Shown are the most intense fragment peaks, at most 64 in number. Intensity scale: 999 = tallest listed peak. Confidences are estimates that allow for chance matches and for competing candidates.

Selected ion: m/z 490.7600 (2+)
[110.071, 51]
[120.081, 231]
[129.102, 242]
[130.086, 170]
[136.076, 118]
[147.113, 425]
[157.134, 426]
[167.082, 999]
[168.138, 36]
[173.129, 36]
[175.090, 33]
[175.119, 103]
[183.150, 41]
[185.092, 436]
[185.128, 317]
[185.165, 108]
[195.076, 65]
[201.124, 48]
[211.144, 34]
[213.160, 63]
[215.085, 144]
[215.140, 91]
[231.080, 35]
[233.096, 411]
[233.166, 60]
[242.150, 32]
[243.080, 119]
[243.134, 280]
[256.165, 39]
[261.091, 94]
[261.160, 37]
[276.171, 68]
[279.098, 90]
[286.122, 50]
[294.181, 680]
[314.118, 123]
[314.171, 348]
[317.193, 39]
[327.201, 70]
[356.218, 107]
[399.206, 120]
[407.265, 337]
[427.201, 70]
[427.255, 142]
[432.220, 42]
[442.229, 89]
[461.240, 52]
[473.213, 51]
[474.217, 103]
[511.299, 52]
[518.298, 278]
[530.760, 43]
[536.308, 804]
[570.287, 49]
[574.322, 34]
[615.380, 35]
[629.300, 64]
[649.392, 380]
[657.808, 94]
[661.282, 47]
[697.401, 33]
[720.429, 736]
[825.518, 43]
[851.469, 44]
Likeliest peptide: EMALELFK (prob. 70%) or EMAIELFK (prob. 30%)
Marked peaks, taking the likeliest candidate:
- y4, 536.308
- y6, 720.429
- y2, 294.181
- AL-28 internal, 157.134
- y1, 147.113
- a2, 233.096
- y5, 649.392
- ALE internal, 314.171
- y3, 407.265
- AL internal, 185.128
- LE internal, 243.134
- y4-18, 518.298
- y1-18, 129.102
- imm. F, 120.081
- y1-17, 130.086
- ALEL internal, 427.255
- b3-18, 314.118
- b2-18, 243.080
- LEL internal, 356.218
- b2, 261.091
- LE-28 internal, 215.140
- b4-18, 427.201
- y2-18, 276.171
- LF-28 internal, 233.166
- y7, 851.469
- LF internal, 261.160

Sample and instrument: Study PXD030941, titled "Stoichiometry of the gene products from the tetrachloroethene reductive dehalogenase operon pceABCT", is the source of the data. The sample material stems from Dehalobacter restrictus. Digested with trypsin. Instrument: Orbitrap Exploris 480 (fragmentation by HCD).